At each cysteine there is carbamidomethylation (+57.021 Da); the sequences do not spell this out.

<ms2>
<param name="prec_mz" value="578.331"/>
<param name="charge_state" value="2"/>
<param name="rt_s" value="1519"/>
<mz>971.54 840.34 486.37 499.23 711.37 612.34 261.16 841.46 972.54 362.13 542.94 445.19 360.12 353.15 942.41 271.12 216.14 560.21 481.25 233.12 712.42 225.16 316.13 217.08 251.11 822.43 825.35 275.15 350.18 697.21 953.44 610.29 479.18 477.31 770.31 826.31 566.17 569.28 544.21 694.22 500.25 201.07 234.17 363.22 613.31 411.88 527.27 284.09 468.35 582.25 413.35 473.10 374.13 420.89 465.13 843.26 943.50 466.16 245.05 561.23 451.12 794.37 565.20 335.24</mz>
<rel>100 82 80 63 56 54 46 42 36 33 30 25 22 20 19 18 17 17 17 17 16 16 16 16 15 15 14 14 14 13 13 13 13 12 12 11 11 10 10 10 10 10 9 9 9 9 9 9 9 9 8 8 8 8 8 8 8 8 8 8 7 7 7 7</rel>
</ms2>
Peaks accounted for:
* 275.15 = y2
* 316.13 = b3
* 362.13 = y3
* 363.22 = y3+i
* 420.89 = y7^2
* 445.19 = b4
* 481.25 = y4-H2O
* 486.37 = y8^2
* 499.23 = y4
* 500.25 = y4+i
* 542.94 = y9^2
* 544.21 = b5
* 569.28 = prec-H2O^2
* 612.34 = y5
* 613.31 = y5+i
* 711.37 = y6
* 712.42 = y6+i
* 794.37 = b7
* 822.43 = y7-H2O
* 840.34 = y7
* 841.46 = y7+i
* 953.44 = y8-H2O
* 971.54 = y8
* 972.54 = y8+i
Match: ALMEVLHSKK (prob. 99%)
Mods: none
Elemental formula: C51H90N14O14S
Monoisotopic mass: 1154.6482 Da
Protein match: Methionine-binding lipoprotein MetQ (metQ, O32167)
Residues the ladder does not order: none

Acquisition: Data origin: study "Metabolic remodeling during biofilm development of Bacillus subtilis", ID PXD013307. Source species: Bacillus subtilis subsp. subtilis NCIB 3610 = ATCC 6051 = DSM 10. Protein digestion was performed with trypsin. Acquired with HCD fragmentation. Expect fragment mass errors of up to 0.5 m/z.